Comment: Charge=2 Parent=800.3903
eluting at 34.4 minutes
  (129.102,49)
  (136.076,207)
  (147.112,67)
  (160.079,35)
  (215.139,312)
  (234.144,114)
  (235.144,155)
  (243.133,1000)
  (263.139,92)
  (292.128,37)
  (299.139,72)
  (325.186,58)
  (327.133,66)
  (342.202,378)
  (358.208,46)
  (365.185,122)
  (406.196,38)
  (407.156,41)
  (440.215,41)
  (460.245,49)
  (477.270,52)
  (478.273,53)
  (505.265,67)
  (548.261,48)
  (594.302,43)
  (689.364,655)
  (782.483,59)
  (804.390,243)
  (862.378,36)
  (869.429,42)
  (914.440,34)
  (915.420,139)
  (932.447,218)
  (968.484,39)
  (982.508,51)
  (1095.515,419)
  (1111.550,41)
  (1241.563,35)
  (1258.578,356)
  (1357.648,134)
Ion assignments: y1 = 147.112, y2 = 234.144, y3 = 365.185, y4 = 478.273, y6 = 689.364, y7 = 804.390, y8 = 932.447, y9 = 1095.515, y9^2 = 548.261, y10 = 1258.578, y11 = 1357.648, b2 = 243.133, b3 = 342.202, b4 = 505.265, y1-H2O = 129.102, y8-H2O = 914.440, y8-NH3 = 915.420, a2 = 215.139, a4 = 477.270, VY-CO internal = 235.144, VY internal = 263.139, YQ internal = 292.128, YY-CO internal = 299.139, PNL internal = 325.186, YY internal = 327.133, YQD internal = 407.156, DPNL internal = 440.215, Imm-Y = 136.076
Sequence: LEVYYQDPNLMSK [almost certain]
Elemental formula: C72H110N16O23S | Precursor error: +0.6 ppm | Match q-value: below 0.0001 | From protein: Signal recognition particle subunit SRP68 (NEZAVI_LOCUS1134, A0A9P0E4R7) | Protein's organism: Nezara viridula | Precursor neutral mass: 1598.766 Da

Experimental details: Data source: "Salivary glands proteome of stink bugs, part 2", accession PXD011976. Species: Nezara viridula. Sample conditions: material: salivary glands; sex and stage: mature female; extract: soluble protein extract, trypsin digest. Digestion protease: trypsin. Measured on Q Exactive Plus.